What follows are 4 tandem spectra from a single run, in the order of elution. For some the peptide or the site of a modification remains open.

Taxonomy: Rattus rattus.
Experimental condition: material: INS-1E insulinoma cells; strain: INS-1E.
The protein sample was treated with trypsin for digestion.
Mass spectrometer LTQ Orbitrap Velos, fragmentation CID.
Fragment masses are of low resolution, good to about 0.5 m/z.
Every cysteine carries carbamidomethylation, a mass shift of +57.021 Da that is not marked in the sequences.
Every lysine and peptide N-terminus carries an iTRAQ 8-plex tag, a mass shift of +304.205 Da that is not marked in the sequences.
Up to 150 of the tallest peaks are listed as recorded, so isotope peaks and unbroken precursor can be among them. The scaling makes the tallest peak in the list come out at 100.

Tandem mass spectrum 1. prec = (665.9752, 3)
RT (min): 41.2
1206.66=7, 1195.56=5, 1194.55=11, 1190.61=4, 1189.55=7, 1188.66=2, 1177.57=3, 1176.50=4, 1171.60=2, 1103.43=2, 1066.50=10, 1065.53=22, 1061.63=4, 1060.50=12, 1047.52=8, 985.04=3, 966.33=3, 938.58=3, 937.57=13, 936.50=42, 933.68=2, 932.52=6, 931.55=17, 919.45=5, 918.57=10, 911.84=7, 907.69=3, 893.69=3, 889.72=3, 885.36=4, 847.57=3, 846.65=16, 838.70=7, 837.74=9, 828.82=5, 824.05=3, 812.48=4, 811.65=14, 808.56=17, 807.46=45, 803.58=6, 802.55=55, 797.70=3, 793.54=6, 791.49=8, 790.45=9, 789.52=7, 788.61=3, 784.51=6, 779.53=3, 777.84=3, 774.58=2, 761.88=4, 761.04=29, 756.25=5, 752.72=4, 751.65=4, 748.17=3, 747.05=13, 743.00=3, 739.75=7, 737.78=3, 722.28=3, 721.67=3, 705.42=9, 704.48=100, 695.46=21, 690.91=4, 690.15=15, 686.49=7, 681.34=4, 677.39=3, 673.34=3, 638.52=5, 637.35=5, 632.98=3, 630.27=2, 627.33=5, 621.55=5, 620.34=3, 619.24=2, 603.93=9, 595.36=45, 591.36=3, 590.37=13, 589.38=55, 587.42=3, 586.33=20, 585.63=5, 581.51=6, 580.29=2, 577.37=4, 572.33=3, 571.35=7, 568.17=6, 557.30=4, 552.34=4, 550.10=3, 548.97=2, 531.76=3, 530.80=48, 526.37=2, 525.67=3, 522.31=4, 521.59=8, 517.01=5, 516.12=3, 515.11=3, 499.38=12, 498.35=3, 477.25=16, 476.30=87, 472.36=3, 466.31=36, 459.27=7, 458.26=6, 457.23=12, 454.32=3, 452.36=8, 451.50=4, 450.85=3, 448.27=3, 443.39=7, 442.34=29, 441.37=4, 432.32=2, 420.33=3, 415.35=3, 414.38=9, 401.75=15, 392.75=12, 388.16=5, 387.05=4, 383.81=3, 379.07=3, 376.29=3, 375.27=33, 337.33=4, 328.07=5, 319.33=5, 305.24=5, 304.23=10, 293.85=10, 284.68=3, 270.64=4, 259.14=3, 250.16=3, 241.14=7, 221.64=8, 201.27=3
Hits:
1. HGSSEEEEW(diox)LTAER | 90%
Observed mass: 1994.904 Da
Peak assignments: 304.23: y2 | 375.27: y3 | 476.30: y4 | 589.38: y5 | 807.46: y6 | 936.50: y7 | 1065.53: y8 | 1194.55: y9 | 442.34: b1 | 221.64: b1^2 | 499.38: b2 | 586.33: b3 | 293.85: b3^2 | 673.34: b4 | 802.55: b5 | 401.75: b5^2 | 931.55: b6 | 466.31: b6^2 | 1060.50: b7 | 530.80: b7^2 | 1189.55: b8 | 595.36: b8^2 | 704.48: b9^2 | 761.04: b10^2 | 811.65: b11^2 | 790.45: y6-17 | 1047.52: y8-18 | 695.46: b9-18^2 | 414.38: a1 | 376.29: y3 M+1 | 443.39: b1 M+1 | 477.25: y4 M+1 | 587.42: b3 M+1 | 590.37: y5 M+1 | 803.58: b5 M+1 | 808.56: y6 M+1 | 932.52: b6 M+1 | 937.57: y7 M+1 | 1061.63: b7 M+1 | 1066.50: y8 M+1 | 1190.61: b8 M+1 | 1195.56: y9 M+1

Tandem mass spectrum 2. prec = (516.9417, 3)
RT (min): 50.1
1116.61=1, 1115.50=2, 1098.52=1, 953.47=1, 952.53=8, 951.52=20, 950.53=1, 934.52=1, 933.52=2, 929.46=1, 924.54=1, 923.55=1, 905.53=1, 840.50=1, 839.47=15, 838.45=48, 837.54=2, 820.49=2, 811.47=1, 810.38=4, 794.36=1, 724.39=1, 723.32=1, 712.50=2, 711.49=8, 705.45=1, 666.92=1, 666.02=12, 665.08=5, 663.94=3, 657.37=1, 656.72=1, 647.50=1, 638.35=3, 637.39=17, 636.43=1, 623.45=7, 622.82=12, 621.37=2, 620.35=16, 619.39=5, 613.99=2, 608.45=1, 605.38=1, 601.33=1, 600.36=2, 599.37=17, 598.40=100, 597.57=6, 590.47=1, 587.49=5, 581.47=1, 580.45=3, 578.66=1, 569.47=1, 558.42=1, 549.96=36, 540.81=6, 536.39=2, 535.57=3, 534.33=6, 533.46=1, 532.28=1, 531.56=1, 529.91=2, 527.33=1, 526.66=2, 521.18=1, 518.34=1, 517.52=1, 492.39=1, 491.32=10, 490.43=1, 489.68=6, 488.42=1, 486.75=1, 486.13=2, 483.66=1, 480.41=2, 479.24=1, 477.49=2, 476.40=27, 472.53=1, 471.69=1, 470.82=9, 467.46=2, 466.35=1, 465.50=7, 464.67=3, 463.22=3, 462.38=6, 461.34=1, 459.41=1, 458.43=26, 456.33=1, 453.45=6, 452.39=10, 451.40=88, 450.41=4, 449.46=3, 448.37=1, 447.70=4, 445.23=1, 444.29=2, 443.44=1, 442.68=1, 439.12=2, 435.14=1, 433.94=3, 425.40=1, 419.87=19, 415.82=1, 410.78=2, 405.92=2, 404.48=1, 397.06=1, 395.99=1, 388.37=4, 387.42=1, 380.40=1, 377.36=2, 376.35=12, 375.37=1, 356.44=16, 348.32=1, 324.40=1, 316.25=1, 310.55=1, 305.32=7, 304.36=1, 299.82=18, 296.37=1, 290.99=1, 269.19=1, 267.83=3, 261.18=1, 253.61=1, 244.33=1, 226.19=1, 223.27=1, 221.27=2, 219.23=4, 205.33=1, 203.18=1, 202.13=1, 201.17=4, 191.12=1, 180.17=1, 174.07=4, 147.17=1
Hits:
1. ADEW(diox)LM(ox)K | 90%
Observed mass: 1547.803 Da
Peak assignments: 451.40: y1 | 598.40: y2 | 299.82: y2^2 | 711.49: y3 | 356.44: y3^2 | 465.50: y4^2 | 587.49: y6^2 | 376.35: b1 | 491.32: b2 | 620.35: b3 | 838.45: b4 | 419.87: b4^2 | 951.52: b5 | 476.40: b5^2 | 549.96: b6^2 | 580.45: y2-18 | 410.78: b4-18^2 | 933.52: b5-18 | 540.81: b6-18^2 | 377.36: b1 M+1 | 452.39: y1 M+1 | 492.39: b2 M+1 | 581.47: y2-18 M+1 | 599.37: y2 M+1 | 621.37: b3 M+1 | 712.50: y3 M+1 | 839.47: b4 M+1 | 934.52: b5-18 M+1 | 952.53: b5 M+1

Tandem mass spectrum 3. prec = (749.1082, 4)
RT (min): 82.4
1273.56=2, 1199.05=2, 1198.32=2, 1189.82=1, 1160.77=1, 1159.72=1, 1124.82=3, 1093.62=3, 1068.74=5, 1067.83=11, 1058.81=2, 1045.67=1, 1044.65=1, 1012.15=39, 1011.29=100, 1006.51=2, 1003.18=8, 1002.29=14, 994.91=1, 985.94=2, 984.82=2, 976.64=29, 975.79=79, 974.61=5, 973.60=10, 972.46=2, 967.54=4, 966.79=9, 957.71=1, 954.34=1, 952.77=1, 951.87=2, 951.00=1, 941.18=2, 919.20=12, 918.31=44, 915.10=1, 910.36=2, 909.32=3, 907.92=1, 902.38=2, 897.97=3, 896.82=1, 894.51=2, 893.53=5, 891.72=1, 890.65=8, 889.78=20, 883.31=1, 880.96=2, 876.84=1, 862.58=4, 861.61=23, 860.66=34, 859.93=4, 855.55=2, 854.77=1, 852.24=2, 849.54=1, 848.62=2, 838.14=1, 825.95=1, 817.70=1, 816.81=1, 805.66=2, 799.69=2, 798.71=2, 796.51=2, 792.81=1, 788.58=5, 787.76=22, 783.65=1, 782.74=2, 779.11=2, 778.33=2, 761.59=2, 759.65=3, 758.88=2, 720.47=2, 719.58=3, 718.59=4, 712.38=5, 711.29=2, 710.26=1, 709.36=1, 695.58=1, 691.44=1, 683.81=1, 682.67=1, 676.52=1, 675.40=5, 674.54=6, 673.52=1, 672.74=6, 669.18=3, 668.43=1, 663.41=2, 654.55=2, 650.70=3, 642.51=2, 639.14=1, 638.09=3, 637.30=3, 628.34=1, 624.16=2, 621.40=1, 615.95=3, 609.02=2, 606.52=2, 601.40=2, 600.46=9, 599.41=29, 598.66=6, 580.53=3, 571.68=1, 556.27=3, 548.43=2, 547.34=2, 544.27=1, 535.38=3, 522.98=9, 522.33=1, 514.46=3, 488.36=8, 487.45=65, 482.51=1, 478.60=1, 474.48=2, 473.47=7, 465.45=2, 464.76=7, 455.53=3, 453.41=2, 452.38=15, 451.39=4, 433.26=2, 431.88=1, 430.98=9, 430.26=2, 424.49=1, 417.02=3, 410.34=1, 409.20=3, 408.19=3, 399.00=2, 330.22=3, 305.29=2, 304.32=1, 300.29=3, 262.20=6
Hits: no reliable match
Observed mass: 2992.404 Da

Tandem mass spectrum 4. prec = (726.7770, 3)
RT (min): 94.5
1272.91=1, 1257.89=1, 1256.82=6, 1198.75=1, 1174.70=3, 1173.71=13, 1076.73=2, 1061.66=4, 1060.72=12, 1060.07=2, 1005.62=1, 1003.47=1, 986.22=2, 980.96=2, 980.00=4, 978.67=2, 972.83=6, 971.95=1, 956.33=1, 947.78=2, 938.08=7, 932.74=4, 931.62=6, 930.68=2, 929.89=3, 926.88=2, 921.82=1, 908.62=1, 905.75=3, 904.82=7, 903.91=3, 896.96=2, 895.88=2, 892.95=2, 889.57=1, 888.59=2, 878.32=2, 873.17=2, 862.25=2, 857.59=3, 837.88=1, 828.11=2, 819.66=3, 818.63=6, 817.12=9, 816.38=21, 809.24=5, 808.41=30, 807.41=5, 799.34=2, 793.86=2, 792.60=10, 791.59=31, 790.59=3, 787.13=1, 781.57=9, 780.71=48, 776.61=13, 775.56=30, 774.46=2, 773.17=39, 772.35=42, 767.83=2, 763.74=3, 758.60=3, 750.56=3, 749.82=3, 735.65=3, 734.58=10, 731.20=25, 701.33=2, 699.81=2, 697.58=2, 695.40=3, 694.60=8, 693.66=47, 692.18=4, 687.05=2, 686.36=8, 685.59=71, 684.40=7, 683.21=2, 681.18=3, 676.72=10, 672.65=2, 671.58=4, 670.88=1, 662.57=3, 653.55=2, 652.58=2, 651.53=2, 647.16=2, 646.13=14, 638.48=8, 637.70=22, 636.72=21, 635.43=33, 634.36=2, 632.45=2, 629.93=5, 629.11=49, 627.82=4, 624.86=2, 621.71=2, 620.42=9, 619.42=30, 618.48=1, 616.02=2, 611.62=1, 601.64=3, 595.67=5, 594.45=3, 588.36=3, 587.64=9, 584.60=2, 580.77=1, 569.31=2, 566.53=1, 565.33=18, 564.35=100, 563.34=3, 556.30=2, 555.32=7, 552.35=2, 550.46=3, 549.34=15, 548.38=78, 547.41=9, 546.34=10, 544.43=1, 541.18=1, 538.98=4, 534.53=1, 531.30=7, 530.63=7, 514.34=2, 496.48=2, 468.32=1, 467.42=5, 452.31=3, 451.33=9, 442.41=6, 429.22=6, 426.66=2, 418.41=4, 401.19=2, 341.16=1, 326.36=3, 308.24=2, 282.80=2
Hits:
1. LLTDALELTLGVAP(ox)K | 75%
Observed mass: 2177.309 Da
Peak assignments: 451.33: y1 | 564.35: y2 | 635.43: y3 | 734.58: y4 | 791.59: y5 | 418.41: b1 | 818.63: b5 | 931.62: b6 | 1060.72: b7 | 1173.71: b8 | 587.64: b8^2 | 637.70: b9^2 | 772.35: b12^2 | 808.41: b13^2 | 546.34: y2-18 | 629.11: b9-18^2 | 685.59: b10-18^2 | 452.31: y1 M+1 | 565.33: y2 M+1 | 735.65: y4 M+1 | 792.60: y5 M+1 | 819.66: b5 M+1 | 932.74: b6 M+1 | 1061.66: b7 M+1 | 1174.70: b8 M+1